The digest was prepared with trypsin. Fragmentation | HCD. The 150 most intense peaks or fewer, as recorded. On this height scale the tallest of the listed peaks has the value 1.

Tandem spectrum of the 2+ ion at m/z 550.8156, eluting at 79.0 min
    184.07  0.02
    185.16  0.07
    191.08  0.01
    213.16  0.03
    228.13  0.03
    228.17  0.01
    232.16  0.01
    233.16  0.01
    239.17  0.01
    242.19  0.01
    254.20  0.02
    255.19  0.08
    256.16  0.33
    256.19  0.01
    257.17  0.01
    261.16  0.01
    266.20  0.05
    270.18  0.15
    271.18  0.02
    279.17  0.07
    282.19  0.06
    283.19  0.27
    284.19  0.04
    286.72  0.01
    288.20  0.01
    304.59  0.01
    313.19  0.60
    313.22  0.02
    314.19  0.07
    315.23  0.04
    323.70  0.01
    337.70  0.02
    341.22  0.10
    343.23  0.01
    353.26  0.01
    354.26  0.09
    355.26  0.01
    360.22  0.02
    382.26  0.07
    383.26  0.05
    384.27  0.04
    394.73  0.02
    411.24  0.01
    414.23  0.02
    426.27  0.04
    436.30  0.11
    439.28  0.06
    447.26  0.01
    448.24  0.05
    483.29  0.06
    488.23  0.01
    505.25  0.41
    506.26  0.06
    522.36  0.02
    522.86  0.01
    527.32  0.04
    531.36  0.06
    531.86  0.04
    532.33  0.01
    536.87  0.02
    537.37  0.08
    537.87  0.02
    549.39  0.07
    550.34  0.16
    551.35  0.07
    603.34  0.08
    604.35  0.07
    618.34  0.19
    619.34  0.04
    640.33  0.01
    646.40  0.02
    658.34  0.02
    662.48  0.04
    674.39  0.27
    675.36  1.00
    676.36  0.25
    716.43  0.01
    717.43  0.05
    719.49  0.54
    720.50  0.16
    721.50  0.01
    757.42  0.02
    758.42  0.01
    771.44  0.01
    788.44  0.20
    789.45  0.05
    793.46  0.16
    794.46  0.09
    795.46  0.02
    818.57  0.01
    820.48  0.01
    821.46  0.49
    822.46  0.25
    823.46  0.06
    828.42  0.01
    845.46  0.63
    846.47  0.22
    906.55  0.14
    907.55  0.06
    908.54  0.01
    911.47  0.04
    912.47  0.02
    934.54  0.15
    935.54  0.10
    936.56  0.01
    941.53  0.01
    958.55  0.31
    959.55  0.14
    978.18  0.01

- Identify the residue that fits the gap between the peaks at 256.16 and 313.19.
  The spacing of 57.03 matches glycine (G), whose residue mass is 57.02.

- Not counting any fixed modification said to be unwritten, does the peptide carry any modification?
  Yes. To be listed: carbamylation on the N-terminus and carbamidomethylation on C8.

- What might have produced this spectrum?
  [Carbamyl]-VLGLGLGC[Carbamidomethyl]LR
Probability correct: 0.99

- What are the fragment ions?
  int(GLG) 228.13; a2 228.17; b2 256.16; b2 13C 257.17; y2 288.20; b3 313.19; b3 13C 314.19; int(LGLG) 341.22; y7++ 394.73; b4 426.27; y3 448.24; b5 483.29; y4-NH3 488.23; y4 505.25; y4 13C 506.26; y5 618.34; y5 13C 619.34; y6-NH3 658.34; y6 675.36; y6 13C 676.36; y7 788.44; y7 13C 789.45; y8 845.46; y8 13C 846.47; y9 958.55; y9 13C 959.55

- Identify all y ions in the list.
  y2, y3, y4, y5, y6, y7, y8 and y9.

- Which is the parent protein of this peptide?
  Tudor-interacting repair regulator protein (NUDT16L1, Q9BRJ7), residues 81 to 90.